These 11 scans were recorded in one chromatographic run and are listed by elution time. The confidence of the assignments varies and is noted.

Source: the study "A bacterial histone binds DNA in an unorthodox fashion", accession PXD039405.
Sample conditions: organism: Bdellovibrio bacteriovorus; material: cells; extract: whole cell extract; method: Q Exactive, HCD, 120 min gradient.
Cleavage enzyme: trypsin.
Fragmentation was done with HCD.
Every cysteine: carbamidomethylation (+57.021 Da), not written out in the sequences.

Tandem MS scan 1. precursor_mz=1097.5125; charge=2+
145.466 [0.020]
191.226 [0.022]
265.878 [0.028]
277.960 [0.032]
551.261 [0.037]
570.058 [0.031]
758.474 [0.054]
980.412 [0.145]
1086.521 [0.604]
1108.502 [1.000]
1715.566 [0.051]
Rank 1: no reliable match

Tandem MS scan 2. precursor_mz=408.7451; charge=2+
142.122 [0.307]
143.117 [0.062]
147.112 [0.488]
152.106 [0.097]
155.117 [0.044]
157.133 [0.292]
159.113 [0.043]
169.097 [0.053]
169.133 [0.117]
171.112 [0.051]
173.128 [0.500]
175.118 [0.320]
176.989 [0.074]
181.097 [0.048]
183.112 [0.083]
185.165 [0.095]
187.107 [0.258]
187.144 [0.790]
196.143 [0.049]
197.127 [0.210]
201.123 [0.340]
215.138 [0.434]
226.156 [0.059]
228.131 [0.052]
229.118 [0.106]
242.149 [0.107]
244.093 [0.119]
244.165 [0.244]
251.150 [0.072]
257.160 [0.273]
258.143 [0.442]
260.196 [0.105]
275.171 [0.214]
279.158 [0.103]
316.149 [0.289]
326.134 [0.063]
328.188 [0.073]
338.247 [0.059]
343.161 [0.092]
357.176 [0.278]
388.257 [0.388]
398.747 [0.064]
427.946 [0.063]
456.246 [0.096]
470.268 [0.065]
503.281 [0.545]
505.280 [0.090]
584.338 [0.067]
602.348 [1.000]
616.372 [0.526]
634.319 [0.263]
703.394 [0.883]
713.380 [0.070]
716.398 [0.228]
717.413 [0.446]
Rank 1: LTVDLQK - fairly confident, 95%
Mods: none; Error: +0.5 ppm
Annotated peaks:
142.122 [0.307] (?)
143.117 [0.062] (?)
147.112 [0.488] (y1)
152.106 [0.097] (?)
155.117 [0.044] (?)
157.133 [0.292] (?)
159.113 [0.043] (?)
169.097 [0.053] (?)
169.133 [0.117] (?)
171.112 [0.051] (?)
173.128 [0.500] (internal-TV-CO)
175.118 [0.320] (?)
176.989 [0.074] (?)
181.097 [0.048] (?)
183.112 [0.083] (internal-TV-H2O)
185.165 [0.095] (?)
187.107 [0.258] (?)
187.144 [0.790] (a2)
196.143 [0.049] (?)
197.127 [0.210] (b2-H2O)
201.123 [0.340] (internal-TV)
215.138 [0.434] (b2)
226.156 [0.059] (?)
228.131 [0.052] (?)
229.118 [0.106] (internal-DL)
242.149 [0.107] (internal-LQ)
244.093 [0.119] (?)
244.165 [0.244] (?)
251.150 [0.072] (?)
257.160 [0.273] (y2-H2O)
258.143 [0.442] (y2-NH3)
260.196 [0.105] (?)
275.171 [0.214] (y2)
279.158 [0.103] (?)
316.149 [0.289] (internal-TVD)
326.134 [0.063] (?)
328.188 [0.073] (internal-VDL)
338.247 [0.059] (?)
343.161 [0.092] (?)
357.176 [0.278] (internal-DLQ)
388.257 [0.388] (y3)
398.747 [0.064] (?)
427.946 [0.063] (?)
456.246 [0.096] (internal-VDLQ)
470.268 [0.065] (?)
503.281 [0.545] (y4)
505.280 [0.090] (?)
584.338 [0.067] (y5-H2O)
602.348 [1.000] (y5)
616.372 [0.526] (?)
634.319 [0.263] (?)
703.394 [0.883] (y6)
713.380 [0.070] (?)
716.398 [0.228] (?)
717.413 [0.446] (?)

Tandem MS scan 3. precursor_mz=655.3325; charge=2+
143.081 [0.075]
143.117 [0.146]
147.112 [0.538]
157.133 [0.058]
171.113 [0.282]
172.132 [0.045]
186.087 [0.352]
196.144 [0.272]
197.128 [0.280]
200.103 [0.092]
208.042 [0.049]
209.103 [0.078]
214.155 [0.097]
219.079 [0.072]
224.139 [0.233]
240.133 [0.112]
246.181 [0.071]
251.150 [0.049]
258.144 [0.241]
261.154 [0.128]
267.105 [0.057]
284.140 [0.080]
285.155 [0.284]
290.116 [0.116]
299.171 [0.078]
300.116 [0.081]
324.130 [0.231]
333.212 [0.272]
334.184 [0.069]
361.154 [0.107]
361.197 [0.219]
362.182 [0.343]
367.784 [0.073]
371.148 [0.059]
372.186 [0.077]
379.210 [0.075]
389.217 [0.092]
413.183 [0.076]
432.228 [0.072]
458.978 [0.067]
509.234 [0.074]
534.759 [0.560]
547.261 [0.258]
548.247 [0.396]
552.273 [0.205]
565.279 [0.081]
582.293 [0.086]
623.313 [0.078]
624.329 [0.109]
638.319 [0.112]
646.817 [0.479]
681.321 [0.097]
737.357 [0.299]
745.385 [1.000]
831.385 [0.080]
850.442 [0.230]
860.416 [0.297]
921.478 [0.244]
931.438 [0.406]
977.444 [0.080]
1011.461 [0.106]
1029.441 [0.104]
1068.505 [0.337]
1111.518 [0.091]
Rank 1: VASMAINAYQNK - leaning, 80%; or VAAM[+15.9949]AINAYQNK - doubtful, 5%
More than one sequence is compatible with the scan.
Annotated peaks (top candidate):
143.081 [0.075] (?)
143.117 [0.146] (a2)
147.112 [0.538] (y1)
157.133 [0.058] (?)
171.113 [0.282] (b2)
172.132 [0.045] (?)
186.087 [0.352] (?)
196.144 [0.272] (?)
197.128 [0.280] (?)
200.103 [0.092] (?)
208.042 [0.049] (?)
209.103 [0.078] (?)
214.155 [0.097] (?)
219.079 [0.072] (?)
224.139 [0.233] (?)
240.133 [0.112] (b3-H2O)
246.181 [0.071] (?)
251.150 [0.049] (?)
258.144 [0.241] (b3)
261.154 [0.128] (y2)
267.105 [0.057] (?)
284.140 [0.080] (?)
285.155 [0.284] (?)
290.116 [0.116] (internal-ASM)
299.171 [0.078] (internal-AIN)
300.116 [0.081] (?)
324.130 [0.231] (?)
333.212 [0.272] (?)
334.184 [0.069] (?)
361.154 [0.107] (internal-ASMA)
361.197 [0.219] (?)
362.182 [0.343] (?)
367.784 [0.073] (?)
371.148 [0.059] (?)
372.186 [0.077] (y3-NH3)
379.210 [0.075] (?)
389.217 [0.092] (y3)
413.183 [0.076] (?)
432.228 [0.072] (?)
458.978 [0.067] (?)
509.234 [0.074] (?)
534.759 [0.560] (?)
547.261 [0.258] (?)
548.247 [0.396] (?)
552.273 [0.205] (y4)
565.279 [0.081] (?)
582.293 [0.086] (?)
623.313 [0.078] (y5)
624.329 [0.109] (?)
638.319 [0.112] (?)
646.817 [0.479] (prec-NH3 2+)
681.321 [0.097] (?)
737.357 [0.299] (y6)
745.385 [1.000] (?)
831.385 [0.080] (?)
850.442 [0.230] (y7)
860.416 [0.297] (?)
921.478 [0.244] (y8)
931.438 [0.406] (?)
977.444 [0.080] (?)
1011.461 [0.106] (?)
1029.441 [0.104] (?)
1068.505 [0.337] (?)
1111.518 [0.091] (?)
Likely interfering peptide: QLHADPWESVK, 2+, precursor 655.33. Ions: y2 246.18, y3 333.21, b3 379.21, y6 745.39, y7 860.42, b8 977.44, y9 1068.51

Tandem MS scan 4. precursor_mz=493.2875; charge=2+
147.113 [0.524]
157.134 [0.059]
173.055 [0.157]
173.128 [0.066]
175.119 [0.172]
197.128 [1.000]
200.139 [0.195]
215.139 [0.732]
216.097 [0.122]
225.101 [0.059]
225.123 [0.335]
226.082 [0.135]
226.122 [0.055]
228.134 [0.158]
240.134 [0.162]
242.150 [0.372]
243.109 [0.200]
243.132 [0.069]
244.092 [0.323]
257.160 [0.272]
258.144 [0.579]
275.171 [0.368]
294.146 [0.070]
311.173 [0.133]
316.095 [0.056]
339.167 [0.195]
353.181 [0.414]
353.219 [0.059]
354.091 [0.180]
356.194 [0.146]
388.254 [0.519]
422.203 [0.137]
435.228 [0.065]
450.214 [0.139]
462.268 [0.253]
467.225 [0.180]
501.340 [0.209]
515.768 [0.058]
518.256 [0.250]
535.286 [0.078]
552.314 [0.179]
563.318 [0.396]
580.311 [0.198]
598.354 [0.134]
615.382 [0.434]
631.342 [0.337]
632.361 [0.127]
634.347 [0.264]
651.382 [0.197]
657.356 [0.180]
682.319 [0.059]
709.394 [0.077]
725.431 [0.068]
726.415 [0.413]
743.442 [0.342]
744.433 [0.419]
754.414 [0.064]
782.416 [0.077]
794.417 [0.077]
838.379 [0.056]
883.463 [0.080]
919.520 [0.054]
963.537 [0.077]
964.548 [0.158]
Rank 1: ELQNILQK - confident, 99%
Mods: none; Error: +0.1 ppm
Annotated peaks:
147.113 [0.524] (y1)
157.134 [0.059] (?)
173.055 [0.157] (?)
173.128 [0.066] (?)
175.119 [0.172] (?)
197.128 [1.000] (?)
200.139 [0.195] (?)
215.139 [0.732] (a2)
216.097 [0.122] (?)
225.101 [0.059] (?)
225.123 [0.335] (b2-H2O)
226.082 [0.135] (?)
226.122 [0.055] (?)
228.134 [0.158] (?)
240.134 [0.162] (?)
242.150 [0.372] (?)
243.109 [0.200] (?)
243.132 [0.069] (b2)
244.092 [0.323] (?)
257.160 [0.272] (y2-H2O)
258.144 [0.579] (y2-NH3)
275.171 [0.368] (y2)
294.146 [0.070] (?)
311.173 [0.133] (?)
316.095 [0.056] (?)
339.167 [0.195] (?)
353.181 [0.414] (b3-H2O)
353.219 [0.059] (?)
354.091 [0.180] (?)
356.194 [0.146] (internal-LQN)
388.254 [0.519] (y3)
422.203 [0.137] (?)
435.228 [0.065] (?)
450.214 [0.139] (?)
462.268 [0.253] (?)
467.225 [0.180] (b4-H2O)
501.340 [0.209] (y4)
515.768 [0.058] (?)
518.256 [0.250] (?)
535.286 [0.078] (?)
552.314 [0.179] (?)
563.318 [0.396] (?)
580.311 [0.198] (b5-H2O)
598.354 [0.134] (y5-NH3)
615.382 [0.434] (y5)
631.342 [0.337] (?)
632.361 [0.127] (?)
634.347 [0.264] (?)
651.382 [0.197] (?)
657.356 [0.180] (?)
682.319 [0.059] (?)
709.394 [0.077] (?)
725.431 [0.068] (?)
726.415 [0.413] (y6-NH3)
743.442 [0.342] (y6)
744.433 [0.419] (?)
754.414 [0.064] (?)
782.416 [0.077] (?)
794.417 [0.077] (?)
838.379 [0.056] (?)
883.463 [0.080] (?)
919.520 [0.054] (?)
963.537 [0.077] (?)
964.548 [0.158] (?)

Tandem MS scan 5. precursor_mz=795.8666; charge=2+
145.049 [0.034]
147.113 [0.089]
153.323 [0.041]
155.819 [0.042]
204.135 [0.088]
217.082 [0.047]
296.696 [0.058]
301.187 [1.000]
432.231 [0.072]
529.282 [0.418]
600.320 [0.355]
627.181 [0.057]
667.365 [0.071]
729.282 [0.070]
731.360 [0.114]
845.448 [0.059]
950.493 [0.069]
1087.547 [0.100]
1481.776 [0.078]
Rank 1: GGTGGSSDQIMAPMPGK - leaning, 75%; or GGASGSSDQIMAPMPGK - doubtful, 15%
More than one sequence is compatible with the scan.
Annotated peaks (top candidate):
145.049 [0.034] (?)
147.113 [0.089] (y1)
153.323 [0.041] (?)
155.819 [0.042] (?)
204.135 [0.088] (y2)
217.082 [0.047] (?)
296.696 [0.058] (?)
301.187 [1.000] (y3)
432.231 [0.072] (y4)
529.282 [0.418] (y5)
600.320 [0.355] (y6)
627.181 [0.057] (?)
667.365 [0.071] (?)
729.282 [0.070] (b9-H2O)
731.360 [0.114] (y7)
845.448 [0.059] (?)
950.493 [0.069] (?)
1087.547 [0.100] (y10)
1481.776 [0.078] (?)

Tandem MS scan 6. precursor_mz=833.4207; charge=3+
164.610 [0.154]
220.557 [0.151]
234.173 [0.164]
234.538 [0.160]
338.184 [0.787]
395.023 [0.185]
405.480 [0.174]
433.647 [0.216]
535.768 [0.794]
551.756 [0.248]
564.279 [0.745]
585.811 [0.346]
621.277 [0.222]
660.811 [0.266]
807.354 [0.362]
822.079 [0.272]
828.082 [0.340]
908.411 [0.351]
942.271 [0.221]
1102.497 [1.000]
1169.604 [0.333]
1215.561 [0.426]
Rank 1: no reliable match

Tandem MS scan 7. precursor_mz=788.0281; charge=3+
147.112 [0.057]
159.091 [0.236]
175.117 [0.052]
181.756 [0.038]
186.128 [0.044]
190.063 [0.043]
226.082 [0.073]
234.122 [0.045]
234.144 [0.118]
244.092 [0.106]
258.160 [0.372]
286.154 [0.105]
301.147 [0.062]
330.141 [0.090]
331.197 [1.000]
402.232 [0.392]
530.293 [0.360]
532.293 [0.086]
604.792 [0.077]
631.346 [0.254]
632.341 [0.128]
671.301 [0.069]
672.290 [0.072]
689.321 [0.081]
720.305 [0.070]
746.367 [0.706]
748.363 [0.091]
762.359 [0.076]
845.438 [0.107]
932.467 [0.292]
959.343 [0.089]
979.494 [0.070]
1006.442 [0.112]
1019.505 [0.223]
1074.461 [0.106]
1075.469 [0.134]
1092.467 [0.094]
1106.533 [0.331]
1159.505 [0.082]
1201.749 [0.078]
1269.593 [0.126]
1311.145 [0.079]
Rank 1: not identified

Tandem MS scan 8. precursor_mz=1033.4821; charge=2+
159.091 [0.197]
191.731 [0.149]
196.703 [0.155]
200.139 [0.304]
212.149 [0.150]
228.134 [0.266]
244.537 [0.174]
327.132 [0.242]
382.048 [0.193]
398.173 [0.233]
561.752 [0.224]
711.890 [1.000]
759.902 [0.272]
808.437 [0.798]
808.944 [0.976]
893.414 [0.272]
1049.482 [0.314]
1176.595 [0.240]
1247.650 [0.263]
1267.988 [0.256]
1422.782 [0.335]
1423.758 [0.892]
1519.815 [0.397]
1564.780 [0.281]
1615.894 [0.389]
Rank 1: none found

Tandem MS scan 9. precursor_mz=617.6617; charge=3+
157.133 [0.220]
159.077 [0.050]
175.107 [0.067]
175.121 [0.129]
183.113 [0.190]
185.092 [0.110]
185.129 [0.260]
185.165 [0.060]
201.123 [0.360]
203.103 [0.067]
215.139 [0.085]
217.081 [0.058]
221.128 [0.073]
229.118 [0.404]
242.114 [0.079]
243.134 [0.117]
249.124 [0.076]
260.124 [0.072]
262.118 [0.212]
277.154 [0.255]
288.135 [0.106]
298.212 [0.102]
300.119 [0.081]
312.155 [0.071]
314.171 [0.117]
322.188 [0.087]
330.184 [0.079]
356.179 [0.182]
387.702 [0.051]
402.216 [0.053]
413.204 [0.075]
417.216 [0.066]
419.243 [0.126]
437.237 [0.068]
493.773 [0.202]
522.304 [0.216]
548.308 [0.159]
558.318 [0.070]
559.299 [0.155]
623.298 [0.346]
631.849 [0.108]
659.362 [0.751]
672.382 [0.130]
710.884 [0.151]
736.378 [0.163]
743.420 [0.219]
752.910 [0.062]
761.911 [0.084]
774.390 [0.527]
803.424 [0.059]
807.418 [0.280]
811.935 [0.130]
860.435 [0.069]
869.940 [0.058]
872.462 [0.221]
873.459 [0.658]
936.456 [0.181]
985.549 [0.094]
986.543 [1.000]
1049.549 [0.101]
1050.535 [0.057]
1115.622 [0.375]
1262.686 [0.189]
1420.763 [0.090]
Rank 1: no reliable match
A peptide near this m/z would explain some peaks: ALLEALGM[+15.9949]PFR, 2+, precursor 617.34. Ions: y1 175.12, b2 185.13, b3 298.21, y2 322.19, y3 419.24, y5 623.30, y6 736.38, y7 807.42, y8 936.46, y9 1049.55

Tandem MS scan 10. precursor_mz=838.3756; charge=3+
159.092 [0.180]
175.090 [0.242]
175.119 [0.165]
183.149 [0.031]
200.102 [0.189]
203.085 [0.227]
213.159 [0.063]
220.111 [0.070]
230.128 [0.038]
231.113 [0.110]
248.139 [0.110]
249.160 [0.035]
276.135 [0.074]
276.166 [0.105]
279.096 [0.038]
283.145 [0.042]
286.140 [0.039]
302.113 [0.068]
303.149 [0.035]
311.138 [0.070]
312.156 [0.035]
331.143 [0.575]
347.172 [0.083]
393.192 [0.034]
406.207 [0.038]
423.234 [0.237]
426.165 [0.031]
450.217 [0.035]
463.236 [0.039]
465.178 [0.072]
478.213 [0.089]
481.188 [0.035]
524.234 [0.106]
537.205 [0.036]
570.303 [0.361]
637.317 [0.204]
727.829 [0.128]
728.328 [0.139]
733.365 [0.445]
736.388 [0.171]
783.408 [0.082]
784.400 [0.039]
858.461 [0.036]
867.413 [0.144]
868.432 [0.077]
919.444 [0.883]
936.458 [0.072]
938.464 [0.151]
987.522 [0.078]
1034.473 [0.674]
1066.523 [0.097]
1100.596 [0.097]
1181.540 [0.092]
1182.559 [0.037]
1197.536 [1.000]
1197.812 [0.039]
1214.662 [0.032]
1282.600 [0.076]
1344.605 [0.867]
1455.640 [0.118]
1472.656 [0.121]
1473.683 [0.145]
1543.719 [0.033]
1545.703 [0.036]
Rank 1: unassigned
A peptide near this m/z would explain some peaks: MAQFYDWYFFTR, 2+, precursor 837.87. Ions: y1 175.12, b2 203.09, y2 276.17, b3 331.14, y3 423.23, b4 478.21, y4 570.30, y5 733.37, y6 919.44, y7 1034.47, y8 1197.54, y9 1344.61, y10 1472.66

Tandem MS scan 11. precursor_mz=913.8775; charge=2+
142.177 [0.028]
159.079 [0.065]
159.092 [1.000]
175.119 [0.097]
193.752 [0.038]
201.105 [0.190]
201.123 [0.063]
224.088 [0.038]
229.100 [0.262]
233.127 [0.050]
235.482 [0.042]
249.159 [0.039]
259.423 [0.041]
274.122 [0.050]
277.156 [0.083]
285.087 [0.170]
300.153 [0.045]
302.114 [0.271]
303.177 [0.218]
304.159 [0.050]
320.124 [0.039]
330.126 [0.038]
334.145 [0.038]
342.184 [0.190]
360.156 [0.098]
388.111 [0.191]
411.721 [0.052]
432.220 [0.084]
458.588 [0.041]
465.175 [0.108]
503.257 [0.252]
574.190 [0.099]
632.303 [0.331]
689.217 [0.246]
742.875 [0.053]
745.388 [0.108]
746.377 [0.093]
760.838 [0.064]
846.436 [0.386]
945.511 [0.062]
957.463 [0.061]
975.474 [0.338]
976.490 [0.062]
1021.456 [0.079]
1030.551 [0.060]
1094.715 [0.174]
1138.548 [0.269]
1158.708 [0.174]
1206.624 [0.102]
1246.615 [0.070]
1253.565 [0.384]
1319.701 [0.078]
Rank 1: not identified